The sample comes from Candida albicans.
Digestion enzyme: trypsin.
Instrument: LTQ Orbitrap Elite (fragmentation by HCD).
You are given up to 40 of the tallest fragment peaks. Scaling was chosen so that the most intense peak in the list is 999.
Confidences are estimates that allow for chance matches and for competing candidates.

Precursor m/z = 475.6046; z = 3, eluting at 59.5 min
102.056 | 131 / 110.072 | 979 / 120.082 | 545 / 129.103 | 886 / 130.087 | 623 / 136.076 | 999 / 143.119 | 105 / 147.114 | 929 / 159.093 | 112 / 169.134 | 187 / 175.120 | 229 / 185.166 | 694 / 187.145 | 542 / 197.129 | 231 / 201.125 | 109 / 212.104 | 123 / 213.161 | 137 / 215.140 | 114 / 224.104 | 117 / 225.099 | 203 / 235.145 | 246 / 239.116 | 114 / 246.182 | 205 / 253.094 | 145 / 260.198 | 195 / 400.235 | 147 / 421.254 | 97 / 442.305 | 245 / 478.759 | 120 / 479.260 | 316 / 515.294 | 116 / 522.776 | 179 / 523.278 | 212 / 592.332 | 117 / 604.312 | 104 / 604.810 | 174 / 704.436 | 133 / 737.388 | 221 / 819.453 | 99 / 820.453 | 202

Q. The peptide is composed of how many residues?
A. Residue count: 13.

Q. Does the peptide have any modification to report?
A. The answer is no.

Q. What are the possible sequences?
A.
#1 NPAISTHYVPVVK	very strong

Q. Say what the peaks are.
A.
mz,ion
110.07,immonium H
129.10,y1-18
130.09,y1-17
136.08,immonium Y
147.11,y1
212.10,b2
246.18,y2
421.25,y7^2
442.31,y4
515.29,y9^2
704.44,y6

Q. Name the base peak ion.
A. m/z 136.076 = immonium Y; the immonium ion of tyrosine.

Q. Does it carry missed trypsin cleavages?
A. Missed cleavages: none.

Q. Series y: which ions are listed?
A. y1, y2, y4, y6, y7 and y9.

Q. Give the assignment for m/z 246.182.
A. The peak at m/z 246.182 is assigned to y2, which represents the last 2 residues (VK), charge 1+.